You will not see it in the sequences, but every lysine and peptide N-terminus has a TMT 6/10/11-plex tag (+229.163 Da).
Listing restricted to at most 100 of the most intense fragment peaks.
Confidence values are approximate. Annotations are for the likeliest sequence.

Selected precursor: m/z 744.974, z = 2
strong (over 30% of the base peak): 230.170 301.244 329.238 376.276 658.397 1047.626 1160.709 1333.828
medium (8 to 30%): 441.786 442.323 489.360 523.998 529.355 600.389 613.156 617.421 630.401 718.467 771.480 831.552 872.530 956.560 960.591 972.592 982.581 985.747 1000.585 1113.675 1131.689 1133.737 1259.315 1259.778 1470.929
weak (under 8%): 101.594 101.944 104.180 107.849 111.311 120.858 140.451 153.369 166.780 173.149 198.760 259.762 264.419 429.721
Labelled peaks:
tag ion	230.170
a1	301.244
b1	329.238
y1	376.276
b2	442.323
y2	489.360
b3	529.355
y3-NH3	600.389
y3	617.421
a4	630.401
b4	658.397
y4	718.467
b5	771.480
y5	831.552
b6	872.530
y6	960.591
a7	972.592
b7-H2O	982.581
b7	1000.585
y7	1047.626
b8	1113.675
y8	1160.709
Sequence: VLSELTQLK (high)
Mods: only the fixed ones
Matched intensity: 71%
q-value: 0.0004
Protein match: Retinoic acid induced 14 (RAI14, A0A8C0LXK3)
Taxon: Canis lupus
Observed mass: 1487.933 Da

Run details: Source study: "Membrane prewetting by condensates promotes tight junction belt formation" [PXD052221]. Sample from Canis lupus familiaris. enzyme=trypsin. Analysis was carried out on Orbitrap Fusion Lumos.